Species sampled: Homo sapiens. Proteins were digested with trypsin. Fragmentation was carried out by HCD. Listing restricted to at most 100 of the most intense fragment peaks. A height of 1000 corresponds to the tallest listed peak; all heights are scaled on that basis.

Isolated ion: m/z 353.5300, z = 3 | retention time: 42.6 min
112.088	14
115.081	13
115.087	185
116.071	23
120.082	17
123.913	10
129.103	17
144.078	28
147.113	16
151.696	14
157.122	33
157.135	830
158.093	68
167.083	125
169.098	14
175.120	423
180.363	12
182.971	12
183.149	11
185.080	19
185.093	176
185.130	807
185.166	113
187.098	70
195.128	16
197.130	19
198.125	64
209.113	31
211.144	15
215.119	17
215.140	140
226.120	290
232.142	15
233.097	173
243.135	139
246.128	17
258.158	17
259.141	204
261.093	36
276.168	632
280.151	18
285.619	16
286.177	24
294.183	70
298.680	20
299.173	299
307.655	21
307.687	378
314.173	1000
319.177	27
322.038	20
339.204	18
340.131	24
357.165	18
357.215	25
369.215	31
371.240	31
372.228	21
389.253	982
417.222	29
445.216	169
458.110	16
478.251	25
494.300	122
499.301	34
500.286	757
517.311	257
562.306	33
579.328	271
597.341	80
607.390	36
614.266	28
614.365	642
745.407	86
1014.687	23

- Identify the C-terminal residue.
  Arginine (R)

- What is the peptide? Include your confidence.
  ALEMPQITR (confident)

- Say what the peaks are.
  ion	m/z
y1+	175.120
y2+	276.168
y3+	389.253
y3++	195.128
y4+	517.311
y5+	614.365
y5++	307.687
y6+	745.407
b2+	185.130
b3+	314.173
b4+	445.216
y1-NH3+	158.093
y2-H2O+	258.158
y2-NH3+	259.141
y3-H2O+	371.240
y3-NH3+	372.228
y4-H2O+	499.301
y4-NH3+	500.286
y5-NH3+	597.341
y5-H2O++	298.680
y5-NH3++	299.173
a2+	157.135
a3+	286.177
a4+	417.222
internal IT-H2O	197.130
internal PQ-CO	198.125
internal IT	215.140
internal PQ	226.120
internal EM-CO	233.097
internal LE	243.135
internal EM	261.093
internal PQI	339.204
imm(R-NH3)	112.088

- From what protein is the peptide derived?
  Breast cancer anti-estrogen resistance protein 3 (BCAR3, O75815), residues 653 to 661.

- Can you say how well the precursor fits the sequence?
  Error +8.6 ppm vs. calculated m/z 353.5269.